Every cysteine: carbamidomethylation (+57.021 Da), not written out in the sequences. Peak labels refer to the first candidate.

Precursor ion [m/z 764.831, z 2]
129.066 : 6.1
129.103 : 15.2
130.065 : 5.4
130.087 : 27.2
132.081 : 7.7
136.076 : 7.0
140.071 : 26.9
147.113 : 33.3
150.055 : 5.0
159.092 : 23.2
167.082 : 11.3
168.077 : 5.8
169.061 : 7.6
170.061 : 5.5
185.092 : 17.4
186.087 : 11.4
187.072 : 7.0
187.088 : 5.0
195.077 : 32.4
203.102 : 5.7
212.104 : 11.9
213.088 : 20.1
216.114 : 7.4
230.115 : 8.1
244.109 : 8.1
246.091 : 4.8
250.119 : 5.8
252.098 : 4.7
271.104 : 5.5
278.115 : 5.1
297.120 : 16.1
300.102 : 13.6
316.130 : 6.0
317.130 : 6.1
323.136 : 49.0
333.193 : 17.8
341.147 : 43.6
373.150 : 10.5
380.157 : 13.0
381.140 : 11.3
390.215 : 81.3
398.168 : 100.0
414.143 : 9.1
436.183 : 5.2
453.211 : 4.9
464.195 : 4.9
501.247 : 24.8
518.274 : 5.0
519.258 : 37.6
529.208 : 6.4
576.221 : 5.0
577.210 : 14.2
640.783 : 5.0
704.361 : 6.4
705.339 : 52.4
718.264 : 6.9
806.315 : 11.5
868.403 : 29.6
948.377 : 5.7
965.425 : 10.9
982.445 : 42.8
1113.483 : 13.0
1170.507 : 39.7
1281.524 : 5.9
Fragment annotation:
147.113 y1+ +K
333.193 y2+ +W
390.215 y3+ +G
519.258 y4+ +Q(+0.98)
705.339 y5+ +W
868.403 y6+ +Y
982.445 y7+ +N
1113.483 y8+ +M
1170.507 y9+ +G
129.103 y1-H2O+
130.087 y1-NH3+
501.247 y4-H2O+
965.425 y7-NH3+
213.088 b2-H2O+
341.147 b3-H2O+
398.168 b4-H2O+
529.208 b5-H2O+
806.315 b7-H2O+
203.102 a2+
186.087 int(QG)
187.072 int(Q(+0.98)G)
212.104 int(TQ-H2O)
216.114 int(GW-CO)
230.115 int(TQ)
244.109 int(GW)
246.091 int(MN)
250.119 int(NY-CO)
278.115 int(NY)
316.130 int(WQ(+0.98))
317.130 int(QGM)
373.150 int(WQ(+0.98)G)
464.195 int(NYW)
136.076 imm Y
159.092 imm W
Top hit: ETQGMNYWQ(+0.98)GWK
Certainty: 99%
Mods: deamidation on Q9
Formula: C69H93N17O21S
Calculated mass: 1527.6453 Da
Backbone bonds with an ion: 9 of 11
Measured neutral mass: 1527.647 Da
Order not shown by the fragments: E1-Q3

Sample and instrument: The sample was prepared from Homo sapiens. Enzyme: trypsin. The method of fragmentation was HCD.